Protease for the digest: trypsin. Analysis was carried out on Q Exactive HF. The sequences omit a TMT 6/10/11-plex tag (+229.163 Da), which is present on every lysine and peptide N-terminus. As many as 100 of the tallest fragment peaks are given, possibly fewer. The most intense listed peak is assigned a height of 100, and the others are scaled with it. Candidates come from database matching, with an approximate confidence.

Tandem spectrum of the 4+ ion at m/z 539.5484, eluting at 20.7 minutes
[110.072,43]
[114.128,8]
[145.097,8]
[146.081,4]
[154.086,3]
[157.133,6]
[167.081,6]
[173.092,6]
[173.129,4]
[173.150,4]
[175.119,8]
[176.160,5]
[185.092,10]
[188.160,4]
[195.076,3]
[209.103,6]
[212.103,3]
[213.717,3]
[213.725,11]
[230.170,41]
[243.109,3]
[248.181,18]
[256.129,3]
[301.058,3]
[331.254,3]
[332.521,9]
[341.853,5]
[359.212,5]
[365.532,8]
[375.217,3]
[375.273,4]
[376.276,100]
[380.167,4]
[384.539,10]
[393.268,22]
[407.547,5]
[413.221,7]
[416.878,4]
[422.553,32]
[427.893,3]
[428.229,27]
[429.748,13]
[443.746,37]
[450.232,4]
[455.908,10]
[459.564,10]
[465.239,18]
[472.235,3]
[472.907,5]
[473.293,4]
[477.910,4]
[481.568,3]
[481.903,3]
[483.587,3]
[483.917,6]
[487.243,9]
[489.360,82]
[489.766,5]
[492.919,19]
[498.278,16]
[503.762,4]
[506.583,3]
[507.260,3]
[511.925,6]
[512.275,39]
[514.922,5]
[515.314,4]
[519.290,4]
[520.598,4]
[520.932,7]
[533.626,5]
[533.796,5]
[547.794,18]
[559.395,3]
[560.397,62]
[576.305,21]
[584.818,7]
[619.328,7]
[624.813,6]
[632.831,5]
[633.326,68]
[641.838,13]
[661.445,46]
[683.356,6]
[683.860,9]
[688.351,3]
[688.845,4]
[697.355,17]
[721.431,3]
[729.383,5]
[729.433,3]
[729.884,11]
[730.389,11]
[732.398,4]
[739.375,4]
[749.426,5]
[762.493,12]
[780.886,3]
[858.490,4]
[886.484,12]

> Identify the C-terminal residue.
K = lysine.

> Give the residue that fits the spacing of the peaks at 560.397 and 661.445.
Here the gap is 101.048, a match for threonine (T) with its residue mass of 101.048.

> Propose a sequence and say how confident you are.
ERPHHHAGNQTTALK - near certain, 99%

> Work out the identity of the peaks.
y1 376.276 | y2 489.360 | b9^2+ 633.326 | y3 560.397 | y4 661.445 | Imm-H 110.072 | tag ion 230.170 | b6^2+ 512.275 | b5^2+ 443.746 | b9^3+ 422.553 | b8^2+ 576.305 | b10^3+ 465.239 | b7^2+ 547.794 | b10^2+ 697.355 | b5 886.484 | y5 762.493 | b8^3+ 384.539 | b7^3+ 365.532 | int(TA-CO) 145.097 | b9-NH3^2+ 624.813 | int(HA) 209.103 | int(TA) 173.092 | b1 359.212 | b4 749.426 | b6^3+ 341.853 | a5 858.490 | b2 515.314 | b6-NH3^2+ 503.762 | int(HAGN) 380.167 | b4-NH3 732.398 | b10-NH3^2+ 688.845 | int(NQ) 243.109 | b4^2+ 375.217 | a4 721.431 | b10-H2O^2+ 688.351

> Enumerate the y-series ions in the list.
y1, y2, y3, y4 and y5.